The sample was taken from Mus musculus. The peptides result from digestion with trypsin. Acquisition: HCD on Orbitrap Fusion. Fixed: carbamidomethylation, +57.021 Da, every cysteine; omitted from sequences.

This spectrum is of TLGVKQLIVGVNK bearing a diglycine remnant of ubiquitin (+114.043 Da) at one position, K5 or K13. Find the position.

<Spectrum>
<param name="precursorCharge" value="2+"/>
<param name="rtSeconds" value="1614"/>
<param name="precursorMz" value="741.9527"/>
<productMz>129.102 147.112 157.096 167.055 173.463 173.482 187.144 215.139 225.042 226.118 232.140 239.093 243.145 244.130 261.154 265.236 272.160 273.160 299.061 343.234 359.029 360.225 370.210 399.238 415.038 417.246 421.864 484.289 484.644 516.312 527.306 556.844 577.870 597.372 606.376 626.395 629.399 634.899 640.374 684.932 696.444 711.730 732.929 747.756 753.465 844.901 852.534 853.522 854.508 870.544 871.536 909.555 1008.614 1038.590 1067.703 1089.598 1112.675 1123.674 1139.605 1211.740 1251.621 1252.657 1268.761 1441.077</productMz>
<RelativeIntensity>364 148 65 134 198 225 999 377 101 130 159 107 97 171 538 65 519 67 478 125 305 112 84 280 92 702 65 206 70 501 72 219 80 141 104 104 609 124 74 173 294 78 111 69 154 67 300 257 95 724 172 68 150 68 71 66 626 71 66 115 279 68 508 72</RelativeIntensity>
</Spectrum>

What is seen for y(4) at 417.246, y(6) at 629.399 and y(8) at 870.544 fits K5 and does not fit K13. The modification is located at K5, i.e. TLGVK(gg)QLIVGVNK.

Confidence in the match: 99%
Assignments:
  129.102 y(1)-H2O
  147.112 y(1)
  157.096 GV internal
  187.144 a(2)
  215.139 b(2)
  243.145 y(2)-H2O
  244.130 y(2)-NH3
  261.154 y(2)
  272.160 b(3)
  360.225 y(3)
  370.210 VGVN internal
  417.246 y(4)
  484.289 K(gg)QL internal
  516.312 y(5)
  556.844 y(9) 2+
  597.372 K(gg)QLI internal
  606.376 y(10) 2+
  629.399 y(6)
  634.899 y(11) 2+
  853.522 y(8)-NH3
  854.508 b(7)
  870.544 y(8)
  1112.675 y(9)
  1123.674 b(10)
  1211.740 y(10)
  1268.761 y(11)